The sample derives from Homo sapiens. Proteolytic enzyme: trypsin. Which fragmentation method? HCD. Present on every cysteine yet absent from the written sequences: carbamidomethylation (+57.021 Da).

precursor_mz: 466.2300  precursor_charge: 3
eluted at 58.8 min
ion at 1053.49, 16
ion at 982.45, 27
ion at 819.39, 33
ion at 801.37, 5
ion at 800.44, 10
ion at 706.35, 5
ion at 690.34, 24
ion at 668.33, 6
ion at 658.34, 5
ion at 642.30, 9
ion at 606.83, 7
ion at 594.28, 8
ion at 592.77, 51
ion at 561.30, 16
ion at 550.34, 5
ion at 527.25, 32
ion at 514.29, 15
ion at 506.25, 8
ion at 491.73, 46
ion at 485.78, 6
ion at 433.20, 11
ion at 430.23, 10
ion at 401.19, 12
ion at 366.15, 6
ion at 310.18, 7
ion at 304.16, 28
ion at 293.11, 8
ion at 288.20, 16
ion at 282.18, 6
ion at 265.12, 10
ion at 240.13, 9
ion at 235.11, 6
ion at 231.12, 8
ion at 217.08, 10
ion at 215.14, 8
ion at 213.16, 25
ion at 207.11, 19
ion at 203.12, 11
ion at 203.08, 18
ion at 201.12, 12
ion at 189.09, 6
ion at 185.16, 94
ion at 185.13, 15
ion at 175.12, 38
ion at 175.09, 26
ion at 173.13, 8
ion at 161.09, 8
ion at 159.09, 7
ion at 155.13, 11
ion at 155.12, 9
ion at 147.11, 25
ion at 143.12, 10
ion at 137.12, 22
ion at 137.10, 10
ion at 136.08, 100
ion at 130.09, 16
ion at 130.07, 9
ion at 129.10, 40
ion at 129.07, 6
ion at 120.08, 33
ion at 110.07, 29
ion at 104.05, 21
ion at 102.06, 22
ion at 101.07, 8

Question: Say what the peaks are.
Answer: y1 +R = 175.12; y2 +E = 304.16; y3 +E = 433.20; y4 +K = 561.30; y5 +E = 690.34; y6 +E = 819.39; y7 +Y = 982.45; y7++ = 491.73; y8 +A = 1053.49; y8++ = 527.25; y9++ +M = 592.77; y10++ +V = 642.30; b2 +LV = 213.16; y6-H2O = 801.37; y6-H2O++ = 401.19; a2 = 185.16; MA-CO internal = 175.09; MA internal = 203.08; VM-CO internal = 203.12; AY-CO internal = 207.11; VM internal = 231.12; AY internal = 235.11; YE-CO internal = 265.12; YE internal = 293.11; MAY internal = 366.15; immonium E = 102.06; immonium M = 104.05; immonium Y = 136.08

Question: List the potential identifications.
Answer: LVMAYEEKEER
Probability: 99%

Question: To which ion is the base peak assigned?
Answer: The peak at m/z 136.08 comes from immonium Y, that is, the immonium ion of tyrosine.

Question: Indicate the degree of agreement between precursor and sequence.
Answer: That is an error of -1.6 ppm, since the calculated m/z is 466.2307.